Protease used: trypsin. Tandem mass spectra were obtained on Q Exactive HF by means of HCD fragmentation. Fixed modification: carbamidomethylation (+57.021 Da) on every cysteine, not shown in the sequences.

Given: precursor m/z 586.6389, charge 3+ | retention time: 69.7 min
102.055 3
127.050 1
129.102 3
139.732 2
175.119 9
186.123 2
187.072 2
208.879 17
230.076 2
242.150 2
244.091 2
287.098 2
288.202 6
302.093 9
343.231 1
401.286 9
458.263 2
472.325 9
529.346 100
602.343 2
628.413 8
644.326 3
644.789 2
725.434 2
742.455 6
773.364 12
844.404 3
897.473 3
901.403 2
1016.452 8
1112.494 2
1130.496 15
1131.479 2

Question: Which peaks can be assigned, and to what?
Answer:
| m/z | ion |
|---|---|
| 175.119 | y1 |
| 288.202 | y2 |
| 401.286 | y3 |
| 472.325 | y4 |
| 529.346 | y5 |
| 628.413 | y6 |
| 742.455 | y7 |
| 343.231 | b3 |
| 458.263 | b4 |
| 644.326 | b6 |
| 773.364 | b7 |
| 844.404 | b8 |
| 1016.452 | b10 |
| 1130.496 | b11 |
| 725.434 | y7-NH3 |
| 897.473 | y9-NH3 |
| 1112.494 | b11-H2O |
| 187.072 | int. EG |
| 230.076 | int. DN |
| 242.150 | int. GAL |
| 244.091 | int. AGD |
| 287.098 | int. GDN |
| 102.055 | imm E |

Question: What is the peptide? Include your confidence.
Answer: {"KTLDEGEAGDNVGALLR": "near certain"}

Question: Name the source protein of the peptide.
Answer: Elongation factor Tu (tuf, A0A3S6QPR2, Liquorilactobacillus hordei), residues 265 to 281.